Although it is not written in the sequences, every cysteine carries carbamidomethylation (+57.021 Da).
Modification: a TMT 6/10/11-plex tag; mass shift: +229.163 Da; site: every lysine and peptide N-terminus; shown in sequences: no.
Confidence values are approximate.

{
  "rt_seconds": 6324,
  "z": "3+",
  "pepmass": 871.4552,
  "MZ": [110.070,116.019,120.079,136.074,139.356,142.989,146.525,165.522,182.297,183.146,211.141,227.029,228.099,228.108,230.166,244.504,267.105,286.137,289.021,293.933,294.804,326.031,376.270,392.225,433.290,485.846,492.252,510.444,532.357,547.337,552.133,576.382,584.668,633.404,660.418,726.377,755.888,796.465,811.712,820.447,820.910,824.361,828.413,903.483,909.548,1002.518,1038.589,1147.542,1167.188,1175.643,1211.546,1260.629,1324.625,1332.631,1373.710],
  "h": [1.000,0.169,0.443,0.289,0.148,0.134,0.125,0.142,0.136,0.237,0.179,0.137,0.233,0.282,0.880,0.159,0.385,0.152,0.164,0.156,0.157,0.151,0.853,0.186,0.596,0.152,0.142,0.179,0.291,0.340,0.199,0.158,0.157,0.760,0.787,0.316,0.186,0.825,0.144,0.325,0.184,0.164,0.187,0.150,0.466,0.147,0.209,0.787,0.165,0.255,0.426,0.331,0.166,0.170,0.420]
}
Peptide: FGIICM[+15.9949]EDLIHEIYTVGK
Confidence: confident
Modifications: oxidation on M6
Error: -13.7 ppm
Source protein: Large ribosomal subunit protein uL30 (Rpl7, P14148)
Species: Mus musculus
Observed mass: 2611.344 Da
Residues the ladder does not order: F1-I3, M6-D8
Annotation:
Imm-H 110.070
intact tag 230.166
y1 376.270
y5 796.465
b4 660.418
b8-CH4SO 1147.542
y4 633.404
y2 433.290
y6 909.548
Imm-F 120.079
b8 1211.546
b10-CH4SO 1373.710
internal-HE 267.105
b3 547.337
b9-CH4SO 1260.629
b5 820.447
y3 532.357
Imm-Y 136.074
y8 1175.643
y7 1038.589
internal-CM[+15.9949]ED 552.133
b9 1324.625
b6-CH4SO 903.483

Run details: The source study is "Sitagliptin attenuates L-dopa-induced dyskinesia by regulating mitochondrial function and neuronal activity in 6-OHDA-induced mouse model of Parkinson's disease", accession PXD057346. Sample origin: Mus musculus. Conditions of this sample: run type: fraction series; material: striatum; mixed conditions: vehicle + L-dopa and sitagliptin + L-dopa; fraction: fraction 01. Enzymatic digestion was performed using trypsin. Which instrument and fragmentation? Orbitrap Exploris 240 and HCD.